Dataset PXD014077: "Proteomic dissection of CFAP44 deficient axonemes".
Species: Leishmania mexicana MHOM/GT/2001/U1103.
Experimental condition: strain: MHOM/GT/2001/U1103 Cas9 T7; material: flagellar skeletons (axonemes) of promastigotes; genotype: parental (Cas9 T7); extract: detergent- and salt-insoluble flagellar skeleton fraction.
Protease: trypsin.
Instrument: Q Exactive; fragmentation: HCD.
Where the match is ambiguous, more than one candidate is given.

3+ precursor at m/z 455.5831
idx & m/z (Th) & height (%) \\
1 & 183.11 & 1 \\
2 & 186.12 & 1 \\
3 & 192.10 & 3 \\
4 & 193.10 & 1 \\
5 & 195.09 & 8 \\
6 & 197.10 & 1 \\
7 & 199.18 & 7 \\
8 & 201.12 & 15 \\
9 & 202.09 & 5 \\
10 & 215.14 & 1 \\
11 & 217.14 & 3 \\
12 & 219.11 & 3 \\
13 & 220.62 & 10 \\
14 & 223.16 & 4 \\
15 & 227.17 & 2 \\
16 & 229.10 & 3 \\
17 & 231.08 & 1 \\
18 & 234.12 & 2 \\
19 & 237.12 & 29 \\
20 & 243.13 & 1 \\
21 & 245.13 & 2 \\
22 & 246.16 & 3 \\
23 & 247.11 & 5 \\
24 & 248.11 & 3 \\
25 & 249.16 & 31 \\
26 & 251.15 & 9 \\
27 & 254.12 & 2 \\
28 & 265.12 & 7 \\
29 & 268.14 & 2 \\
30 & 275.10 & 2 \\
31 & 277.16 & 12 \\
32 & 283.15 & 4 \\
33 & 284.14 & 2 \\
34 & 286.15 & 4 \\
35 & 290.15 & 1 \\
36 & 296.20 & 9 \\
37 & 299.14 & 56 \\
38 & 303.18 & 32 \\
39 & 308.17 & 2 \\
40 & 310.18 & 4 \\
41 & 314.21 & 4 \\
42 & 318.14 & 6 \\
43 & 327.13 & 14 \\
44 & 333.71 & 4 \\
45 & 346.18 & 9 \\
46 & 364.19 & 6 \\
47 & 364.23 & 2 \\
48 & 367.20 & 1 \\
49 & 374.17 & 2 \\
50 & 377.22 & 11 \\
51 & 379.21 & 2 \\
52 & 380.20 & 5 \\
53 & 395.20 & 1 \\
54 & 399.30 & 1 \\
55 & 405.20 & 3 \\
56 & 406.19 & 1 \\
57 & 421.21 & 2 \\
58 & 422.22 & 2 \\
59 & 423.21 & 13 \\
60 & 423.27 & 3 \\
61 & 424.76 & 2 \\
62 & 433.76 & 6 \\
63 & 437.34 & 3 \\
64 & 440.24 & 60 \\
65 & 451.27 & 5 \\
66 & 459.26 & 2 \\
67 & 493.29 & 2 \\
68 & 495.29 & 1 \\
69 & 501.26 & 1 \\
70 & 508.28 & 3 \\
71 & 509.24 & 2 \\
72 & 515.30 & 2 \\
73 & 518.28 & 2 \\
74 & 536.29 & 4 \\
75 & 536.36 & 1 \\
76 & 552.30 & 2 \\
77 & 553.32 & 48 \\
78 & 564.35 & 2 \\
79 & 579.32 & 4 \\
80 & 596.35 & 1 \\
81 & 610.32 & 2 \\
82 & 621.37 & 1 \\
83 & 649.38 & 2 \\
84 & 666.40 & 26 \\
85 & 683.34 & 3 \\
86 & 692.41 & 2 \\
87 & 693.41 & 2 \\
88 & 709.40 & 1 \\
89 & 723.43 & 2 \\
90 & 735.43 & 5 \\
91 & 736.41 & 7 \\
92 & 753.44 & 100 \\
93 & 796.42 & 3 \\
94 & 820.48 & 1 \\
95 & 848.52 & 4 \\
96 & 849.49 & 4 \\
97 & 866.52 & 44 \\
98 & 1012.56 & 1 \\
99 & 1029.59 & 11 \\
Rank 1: ATYYLSLLHGAR, almost certain
Chemical formula: C63H97N17O17
Theoretical neutral mass: 1363.7248 Da
Precursor error: +1.9 ppm
Backbone bonds with an ion: 8 of 11
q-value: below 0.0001
Protein match: TAX-1 (LMXM_34_4390, E9B6W9)
Organism: Leishmania mexicana
Observed mass: 1363.727 Da
Explained peaks: internal LS-H2O = 183.11 | internal HG = 195.09 | internal LL-CO = 199.18 | internal LS = 201.12 | y4(2+) = 220.62 | internal LH-CO = 223.16 | internal LL = 227.17 | internal TY-CO = 237.12 | y2 = 246.16 | internal TY-H2O = 247.11 | internal YL-CO = 249.16 | internal LH = 251.15 | internal TY = 265.12 | internal YL = 277.16 | y3-NH3 = 286.15 | internal LSL-H2O = 296.20 | internal YY-CO = 299.14 | y3 = 303.18 | internal LHG = 308.17 | internal LSL = 314.21 | b3-H2O = 318.14 | internal YY = 327.13 | y6(2+) = 333.71 | internal YLS-H2O = 346.18 | internal YLS = 364.19 | internal LLH = 364.23 | y7(2+) = 377.22 | internal LHGA = 379.21 | y4-NH3 = 423.21 | y8-H2O(2+) = 424.76 | y8(2+) = 433.76 | y4 = 440.24 | internal SLLH = 451.27 | y9(2+) = 515.30 | y5-NH3 = 536.29 | y5 = 553.32 | y6-NH3 = 649.38 | y6 = 666.40 | y7-H2O = 735.43 | y7-NH3 = 736.41 | y7 = 753.44 | y8-H2O = 848.52 | y8-NH3 = 849.49 | y8 = 866.52 | y9-NH3 = 1012.56 | y9 = 1029.59